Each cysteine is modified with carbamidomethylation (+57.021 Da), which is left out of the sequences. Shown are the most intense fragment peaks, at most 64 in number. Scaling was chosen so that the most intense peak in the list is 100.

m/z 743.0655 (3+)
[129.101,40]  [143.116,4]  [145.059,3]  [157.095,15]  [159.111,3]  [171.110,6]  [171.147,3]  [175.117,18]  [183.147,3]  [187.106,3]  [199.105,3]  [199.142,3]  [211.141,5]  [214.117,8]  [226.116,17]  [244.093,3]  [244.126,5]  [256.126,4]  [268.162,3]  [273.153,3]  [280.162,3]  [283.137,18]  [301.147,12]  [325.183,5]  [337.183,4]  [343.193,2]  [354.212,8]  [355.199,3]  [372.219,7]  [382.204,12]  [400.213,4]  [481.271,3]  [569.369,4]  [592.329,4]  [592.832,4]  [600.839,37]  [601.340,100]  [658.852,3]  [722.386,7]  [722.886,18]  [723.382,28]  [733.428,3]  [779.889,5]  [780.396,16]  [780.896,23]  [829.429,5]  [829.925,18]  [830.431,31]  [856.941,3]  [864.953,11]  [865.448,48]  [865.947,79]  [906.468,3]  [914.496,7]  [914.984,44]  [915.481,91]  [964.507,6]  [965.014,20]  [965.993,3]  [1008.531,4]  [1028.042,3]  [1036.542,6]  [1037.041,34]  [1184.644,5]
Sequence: GVGSVVAVDQDPNTRYPVVVR - 0.99
Matched intensity: 28% | Cleavages seen: 11 of 20 | Observed mass: 2226.175 Da | Order not fixed by the main ion series: G1-V2, Q10-D11, P12-Y16, P17-V20
Fragment matches: a2 (129.101), b2 (157.095), y1 (175.117), b3 (214.117), VGS-H2O internal (226.116), VGS internal (244.126), a4 (273.153), b4-H2O (283.137), b4 (301.147), VGSV internal (343.193), a5 (372.219), b5-H2O (382.204), b5 (400.213), b6-H2O (481.271), y5 (569.369), y10-NH3²⁺ (592.329), y10-NH3²⁺ isotope (592.832), y10²⁺ (600.839), y12²⁺ (722.386), y13²⁺ (779.889), y14²⁺ (829.429), y15²⁺ (864.953), y16²⁺ (914.496)

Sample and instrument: Sample conditions: organism: Nicotiana benthamiana. The protein sample was treated with trypsin for digestion. Fragmentation by HCD; spectra measured on Orbitrap Exploris 480.